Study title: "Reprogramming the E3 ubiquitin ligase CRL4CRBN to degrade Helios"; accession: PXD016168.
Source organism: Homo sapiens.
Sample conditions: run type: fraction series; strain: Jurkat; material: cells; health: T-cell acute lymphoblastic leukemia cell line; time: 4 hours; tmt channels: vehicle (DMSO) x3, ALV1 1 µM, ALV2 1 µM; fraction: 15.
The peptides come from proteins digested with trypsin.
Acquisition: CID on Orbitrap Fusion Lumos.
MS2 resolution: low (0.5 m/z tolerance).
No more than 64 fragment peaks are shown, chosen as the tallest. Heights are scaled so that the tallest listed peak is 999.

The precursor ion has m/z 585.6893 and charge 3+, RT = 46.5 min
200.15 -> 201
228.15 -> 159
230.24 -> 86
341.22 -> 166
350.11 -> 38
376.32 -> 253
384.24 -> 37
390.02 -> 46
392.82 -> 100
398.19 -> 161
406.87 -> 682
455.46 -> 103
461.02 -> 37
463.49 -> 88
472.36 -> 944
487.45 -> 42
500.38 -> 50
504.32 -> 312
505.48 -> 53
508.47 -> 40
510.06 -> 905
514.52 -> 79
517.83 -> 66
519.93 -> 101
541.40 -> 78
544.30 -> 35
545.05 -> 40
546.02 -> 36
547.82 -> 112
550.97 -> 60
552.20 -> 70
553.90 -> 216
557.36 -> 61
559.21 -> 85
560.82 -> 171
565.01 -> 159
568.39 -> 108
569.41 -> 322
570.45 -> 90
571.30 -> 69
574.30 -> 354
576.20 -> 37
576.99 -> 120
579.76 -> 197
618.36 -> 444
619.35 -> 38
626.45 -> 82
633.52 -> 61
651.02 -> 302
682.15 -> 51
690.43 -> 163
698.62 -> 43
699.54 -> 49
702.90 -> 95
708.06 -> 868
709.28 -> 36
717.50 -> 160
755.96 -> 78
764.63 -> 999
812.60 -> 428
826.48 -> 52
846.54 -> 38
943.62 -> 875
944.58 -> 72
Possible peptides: {"NILNK(+229.16)PEVNQK(+229.16)": "very high"}
Modifications: a TMT 6/10/11-plex tag on K5 and a TMT 6/10/11-plex tag on K11
Precursor mass error: +0.3 ppm
Share of listed intensity explained: 76%
Bonds covered: 10 of 10
Protein's organism: Homo sapiens
Neutral mass: 1754.046 Da
Fragment assignments: 200.15 a2; 228.15 b2; 341.22 b3; 376.32 y1; 406.87 b5²⁺; 455.46 b6²⁺; 463.49 y6-H2O²⁺; 472.36 y6²⁺; 504.32 y2; 505.48 y2 M+1; 510.06 y9³⁺; 519.93 b7²⁺; 547.82 y10³⁺; 560.82 b8-NH3²⁺ or b8-H2O²⁺; 569.41 b8²⁺; 579.76 parent-H2O³⁺; 618.36 y3; 619.35 y3 M+1; 626.45 b9²⁺; 651.02 y7²⁺; 690.43 b10²⁺; 708.06 y8²⁺; 717.50 y4; 764.63 y9²⁺; 812.60 b5; 846.54 y5; 943.62 y6; 944.58 y6 M+1